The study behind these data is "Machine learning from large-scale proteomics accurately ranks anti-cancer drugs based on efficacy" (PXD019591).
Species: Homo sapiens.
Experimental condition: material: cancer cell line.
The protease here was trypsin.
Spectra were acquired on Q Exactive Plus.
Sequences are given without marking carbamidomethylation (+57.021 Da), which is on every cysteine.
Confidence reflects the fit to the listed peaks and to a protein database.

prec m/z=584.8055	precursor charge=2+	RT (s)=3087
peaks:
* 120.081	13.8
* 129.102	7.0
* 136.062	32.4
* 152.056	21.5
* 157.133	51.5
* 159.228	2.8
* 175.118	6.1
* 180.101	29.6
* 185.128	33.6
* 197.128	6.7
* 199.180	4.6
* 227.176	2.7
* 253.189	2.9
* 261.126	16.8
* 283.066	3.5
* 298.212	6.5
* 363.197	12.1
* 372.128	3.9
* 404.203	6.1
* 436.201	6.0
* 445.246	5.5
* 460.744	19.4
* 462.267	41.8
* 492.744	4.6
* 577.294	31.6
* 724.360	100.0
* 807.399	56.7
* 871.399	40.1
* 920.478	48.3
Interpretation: AIIM(ox)FDVTSR (99%)
Modifications: oxidation on M4
Formula: C51H85N13O16S
Theoretical neutral mass: 1167.5958 Da
Precursor error: +0.6 ppm
Backbone bonds with an ion: 7 of 9
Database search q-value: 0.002
Protein match: GTP-binding nuclear protein Ran (RAN, P62826)
Location: 86-95
Cleavage: one end was not made by the enzyme
What each peak is: 175.118 = y1; 363.197 = y3; 462.267 = y4; 577.294 = y5; 724.360 = y6; 871.399 = y7; 436.201 = y7²⁺; 492.744 = y8²⁺; 185.128 = b2; 298.212 = b3; 445.246 = b4; 807.399 = y7-CH4SO; 404.203 = y7-CH4SO²⁺; 920.478 = y8-CH4SO; 460.744 = y8-CH4SO²⁺; 157.133 = a2; 199.180 = internal II-CO; 227.176 = internal II; 261.126 = internal IM(ox); 120.081 = imm(F)